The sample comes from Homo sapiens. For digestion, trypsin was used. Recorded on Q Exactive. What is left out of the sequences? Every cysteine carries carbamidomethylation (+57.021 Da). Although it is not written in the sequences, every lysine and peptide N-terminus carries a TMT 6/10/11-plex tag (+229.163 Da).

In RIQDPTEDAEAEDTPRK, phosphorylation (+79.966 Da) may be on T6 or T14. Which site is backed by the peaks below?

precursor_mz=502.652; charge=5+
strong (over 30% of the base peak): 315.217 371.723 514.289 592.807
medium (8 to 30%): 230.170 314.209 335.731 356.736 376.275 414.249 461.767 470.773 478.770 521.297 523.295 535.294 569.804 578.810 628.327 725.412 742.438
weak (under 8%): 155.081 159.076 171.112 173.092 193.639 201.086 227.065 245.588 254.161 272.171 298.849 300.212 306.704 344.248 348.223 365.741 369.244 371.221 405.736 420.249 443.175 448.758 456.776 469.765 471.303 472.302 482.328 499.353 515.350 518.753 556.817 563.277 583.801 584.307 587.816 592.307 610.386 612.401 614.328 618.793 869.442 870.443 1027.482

The site that agrees with b6^2 at 470.773, b7^2 at 535.294 and b8^2 at 592.807 is T14 and not T6. T14 carries the modification: RIQDPTEDAEAEDT[Phospho]PRK.

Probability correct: 99%
What each peak is:
m/z 376.275: y1
m/z 315.217: y3^2
m/z 563.277: y7^2
m/z 193.639: b1^2
m/z 499.353: b2
m/z 314.209: b3^2
m/z 742.438: b4
m/z 371.723: b4^2
m/z 420.249: b5^2
m/z 470.773: b6^2
m/z 535.294: b7^2
m/z 592.807: b8^2
m/z 628.327: b9^2
m/z 515.350: y2-NH3
m/z 612.401: y3-NH3
m/z 306.704: y3-NH3^2
m/z 356.736: y4-H3PO4^2
m/z 414.249: y5-H3PO4^2
m/z 478.770: y6-H3PO4^2
m/z 518.753: y6-H2O^2
m/z 514.289: y7-H3PO4^2
m/z 578.810: y8-H3PO4^2
m/z 618.793: y8-H2O^2
m/z 614.328: y9-H3PO4^2
m/z 482.328: b2-NH3
m/z 610.386: b3-NH3
m/z 725.412: b4-NH3
m/z 461.767: b6-H2O^2
m/z 583.801: b8-H2O^2
m/z 173.092: AE-CO internal
m/z 201.086: AE internal
m/z 254.161: PR internal
m/z 443.175: DPTE internal
m/z 230.170: cleaved tag
m/z 584.307: b8-H2O^2 M+1